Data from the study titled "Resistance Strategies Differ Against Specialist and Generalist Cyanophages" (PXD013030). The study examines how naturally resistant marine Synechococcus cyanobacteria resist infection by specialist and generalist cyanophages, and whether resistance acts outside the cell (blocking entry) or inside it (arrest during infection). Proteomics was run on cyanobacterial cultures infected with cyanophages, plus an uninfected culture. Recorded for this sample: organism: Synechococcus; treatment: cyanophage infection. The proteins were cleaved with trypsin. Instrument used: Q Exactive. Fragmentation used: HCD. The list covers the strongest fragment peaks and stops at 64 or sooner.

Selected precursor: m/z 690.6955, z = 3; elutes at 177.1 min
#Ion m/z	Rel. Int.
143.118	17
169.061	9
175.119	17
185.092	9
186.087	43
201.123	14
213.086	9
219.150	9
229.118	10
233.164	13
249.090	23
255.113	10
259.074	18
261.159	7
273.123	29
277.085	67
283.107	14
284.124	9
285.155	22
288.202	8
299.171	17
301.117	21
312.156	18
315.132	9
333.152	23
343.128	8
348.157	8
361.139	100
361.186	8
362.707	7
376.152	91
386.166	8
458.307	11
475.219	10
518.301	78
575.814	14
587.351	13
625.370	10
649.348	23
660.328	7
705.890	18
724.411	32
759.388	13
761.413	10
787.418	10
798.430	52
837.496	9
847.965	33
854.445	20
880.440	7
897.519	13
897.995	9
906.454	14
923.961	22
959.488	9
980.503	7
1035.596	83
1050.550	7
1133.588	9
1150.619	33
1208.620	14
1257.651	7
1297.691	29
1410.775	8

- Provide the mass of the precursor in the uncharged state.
  By the relation M = (m/z − 1.00728) × 3, M is 2069.065 Da.

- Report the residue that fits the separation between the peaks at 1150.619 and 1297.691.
  The distance between the peaks is 147.072, which fits the residue mass of phenylalanine (F), 147.068.

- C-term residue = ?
  Arginine (R).

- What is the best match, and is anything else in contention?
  {"M(+15.99)EVVGQLFDPTLHEAVLR": "confident"}

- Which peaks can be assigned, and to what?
  175.119 -> y1, 186.087 -> internal GQ, 201.123 -> internal EV-CO, 213.086 -> b2-CH4SO, 229.118 -> internal EV, 233.164 -> internal LF-CO, 249.090 -> a2, 259.074 -> b2-H2O, 261.159 -> internal LF, 277.085 -> b2, 285.155 -> internal VGQ, 288.202 -> y2, 299.171 -> internal GQL, 312.156 -> b3-CH4SO, 348.157 -> a3, 362.707 -> y6²⁺, 376.152 -> b3, 458.307 -> y4, 475.219 -> b4, 518.301 -> y9²⁺, 575.814 -> y10²⁺, 587.351 -> y5, 649.348 -> y11²⁺, 705.890 -> y12²⁺, 724.411 -> y6, 761.413 -> y13-NH3²⁺, 798.430 -> y14²⁺, 837.496 -> y7, 847.965 -> y15²⁺, 1035.596 -> y9, 1133.588 -> y10-NH3, 1150.619 -> y10, 1297.691 -> y11, 1410.775 -> y12